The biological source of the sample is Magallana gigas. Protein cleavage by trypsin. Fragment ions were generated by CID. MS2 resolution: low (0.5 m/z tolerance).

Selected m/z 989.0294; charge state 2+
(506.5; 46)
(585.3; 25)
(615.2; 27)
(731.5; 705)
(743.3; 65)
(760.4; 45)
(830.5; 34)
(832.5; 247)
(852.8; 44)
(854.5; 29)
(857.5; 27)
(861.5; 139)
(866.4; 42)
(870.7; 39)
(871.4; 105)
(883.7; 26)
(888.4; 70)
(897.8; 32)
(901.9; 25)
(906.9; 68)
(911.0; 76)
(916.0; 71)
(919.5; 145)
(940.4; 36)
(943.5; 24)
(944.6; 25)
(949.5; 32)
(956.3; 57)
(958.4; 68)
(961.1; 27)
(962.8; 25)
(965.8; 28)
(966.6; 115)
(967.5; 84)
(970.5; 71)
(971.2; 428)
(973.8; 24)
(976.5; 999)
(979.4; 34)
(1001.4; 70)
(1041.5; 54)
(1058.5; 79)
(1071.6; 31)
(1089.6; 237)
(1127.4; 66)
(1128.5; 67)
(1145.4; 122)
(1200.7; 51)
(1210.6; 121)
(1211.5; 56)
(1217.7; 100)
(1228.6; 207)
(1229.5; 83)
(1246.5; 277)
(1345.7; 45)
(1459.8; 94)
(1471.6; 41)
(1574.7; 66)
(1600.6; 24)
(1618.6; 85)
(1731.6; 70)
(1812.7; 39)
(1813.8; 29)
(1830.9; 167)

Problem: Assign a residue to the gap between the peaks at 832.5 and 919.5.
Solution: The interval measures 87.0 and matches serine (S), residue mass 87.0.

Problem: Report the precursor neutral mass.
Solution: 1976.044 Da, calculated as (m/z − 1.00728) × 2.

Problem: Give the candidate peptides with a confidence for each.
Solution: GVVFDNQQIGSTPQFLVK
Estimated probability: 0.99

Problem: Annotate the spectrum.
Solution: 731.5 = y6; 832.5 = y7 +T; 919.5 = y8 +S; 976.5 = y9 +G; 1089.6 = y10 +I; 1217.7 = y11 +Q; 1345.7 = y12 +Q; 1459.8 = y13 +N; 1574.7 = y14 +D; 861.5 = y15 2+ +F; 911.0 = y16 2+ +V; 760.4 = b7; 888.4 = b8 +Q; 1001.4 = b9 +I; 1058.5 = b10 +G; 1145.4 = b11 +S; 1246.5 = b12 +T; 1471.6 = b14 +PQ; 1618.6 = b15 +F; 1830.9 = b17 +LV; 958.4 = y9-H2O; 1071.6 = y10-H2O; 1200.7 = y11-NH3; 615.2 = b6-NH3; 743.3 = b7-NH3; 871.4 = b8-NH3; 1041.5 = b10-NH3; 1128.5 = b11-NH3; 1228.6 = b12-H2O

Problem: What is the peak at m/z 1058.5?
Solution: That's b10 at m/z 1058.5, in other words the first 10 residues (GVVFDNQQIG), charge 1+.